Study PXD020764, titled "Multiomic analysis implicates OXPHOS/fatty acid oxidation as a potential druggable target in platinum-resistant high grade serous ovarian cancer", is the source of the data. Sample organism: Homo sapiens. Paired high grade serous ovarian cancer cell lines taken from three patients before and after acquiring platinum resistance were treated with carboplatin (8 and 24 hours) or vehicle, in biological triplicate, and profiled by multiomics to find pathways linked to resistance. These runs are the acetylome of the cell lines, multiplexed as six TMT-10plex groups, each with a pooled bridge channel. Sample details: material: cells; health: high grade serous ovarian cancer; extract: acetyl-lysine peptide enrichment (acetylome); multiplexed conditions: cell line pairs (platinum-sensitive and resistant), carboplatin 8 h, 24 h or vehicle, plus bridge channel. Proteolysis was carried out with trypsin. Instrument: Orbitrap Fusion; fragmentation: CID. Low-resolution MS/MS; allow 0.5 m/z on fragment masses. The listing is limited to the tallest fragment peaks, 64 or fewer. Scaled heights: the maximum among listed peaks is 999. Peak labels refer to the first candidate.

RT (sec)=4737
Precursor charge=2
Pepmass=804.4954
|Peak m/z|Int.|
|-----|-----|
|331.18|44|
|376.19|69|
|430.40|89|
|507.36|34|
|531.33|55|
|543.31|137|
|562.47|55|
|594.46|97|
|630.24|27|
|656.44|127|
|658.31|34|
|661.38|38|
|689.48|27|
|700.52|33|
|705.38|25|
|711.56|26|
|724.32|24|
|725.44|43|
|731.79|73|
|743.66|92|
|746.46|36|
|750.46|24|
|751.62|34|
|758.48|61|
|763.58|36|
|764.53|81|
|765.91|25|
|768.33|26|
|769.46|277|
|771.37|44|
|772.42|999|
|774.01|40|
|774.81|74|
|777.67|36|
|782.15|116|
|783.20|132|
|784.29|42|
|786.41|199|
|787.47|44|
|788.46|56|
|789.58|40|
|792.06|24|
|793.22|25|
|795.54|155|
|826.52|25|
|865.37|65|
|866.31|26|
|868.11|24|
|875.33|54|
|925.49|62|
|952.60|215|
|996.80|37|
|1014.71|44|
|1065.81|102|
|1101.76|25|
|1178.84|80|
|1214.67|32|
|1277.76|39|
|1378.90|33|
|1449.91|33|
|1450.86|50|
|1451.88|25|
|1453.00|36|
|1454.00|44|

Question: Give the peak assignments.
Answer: 952.60 = y6 | 795.54 = parent-H2O 2+ | 543.31 = b3 | 656.44 = b4 | 1065.81 = y7 | 594.46 = y3 | 743.66 = b5 | 430.40 = b2 | 764.53 = y4 | 1178.84 = y8 | 376.19 = y1 | 331.18 = b1 | 1014.71 = b7 | 725.44 = b5-H2O | 1277.76 = y9 | 996.80 = b7-H2O | 746.46 = y4-H2O | 507.36 = y2 | 1214.67 = b9-H2O | 1101.76 = b8 | 826.52 = b6-H2O

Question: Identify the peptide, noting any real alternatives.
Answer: [+229.1629]-TVLLSTK[+42.0106]SMK[+229.1629]
How sure: 0.99